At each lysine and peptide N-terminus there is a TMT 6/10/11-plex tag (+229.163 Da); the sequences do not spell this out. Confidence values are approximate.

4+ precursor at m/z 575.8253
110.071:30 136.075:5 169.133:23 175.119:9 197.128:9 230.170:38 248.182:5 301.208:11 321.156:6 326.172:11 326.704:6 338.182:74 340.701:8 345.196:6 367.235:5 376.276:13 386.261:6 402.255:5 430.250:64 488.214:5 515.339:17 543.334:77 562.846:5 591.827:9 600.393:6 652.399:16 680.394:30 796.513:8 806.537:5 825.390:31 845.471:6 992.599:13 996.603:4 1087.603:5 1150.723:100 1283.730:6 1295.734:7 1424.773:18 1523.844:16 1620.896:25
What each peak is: 175.119 -> y1 | 338.182 -> y2 | 825.390 -> y6 | 591.827 -> y7++ | 1295.734 -> y8 | 1424.773 -> y9 | 1523.844 -> y10 | 1620.896 -> y11 | 301.208 -> b1 | 430.250 -> b2 | 543.334 -> b3 | 680.394 -> b4 | 340.701 -> b4++ | 321.156 -> y2-NH3 | 402.255 -> a2 | 515.339 -> a3 | 652.399 -> a4 | 169.133 -> internal PV-CO | 197.128 -> internal PV | 326.172 -> internal PVE | 488.214 -> internal PFQD | 600.393 -> internal ELK | 796.513 -> internal PVELK | 110.071 -> Imm-H | 136.075 -> Imm-Y | 230.170 -> cleaved tag
Assignment: AELHPVELKPFQDYR
Conf.: near certain, 99%
Elemental formula: C101[13C]8H168N24[15N]2O28
Theoretical neutral mass: 2299.2730 Da
Error: -0.4 ppm
Explained intensity: 75%
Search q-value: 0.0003
Order taken from the database: P10-D13

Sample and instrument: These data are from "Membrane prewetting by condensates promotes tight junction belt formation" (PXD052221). The sample analysed here came from Canis lupus familiaris. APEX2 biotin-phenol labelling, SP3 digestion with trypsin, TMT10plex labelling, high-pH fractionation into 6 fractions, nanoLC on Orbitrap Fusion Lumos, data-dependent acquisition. Recorded for this sample: strain: MDCK-II. The sample was digested using trypsin. Analysis was carried out on Orbitrap Fusion Lumos.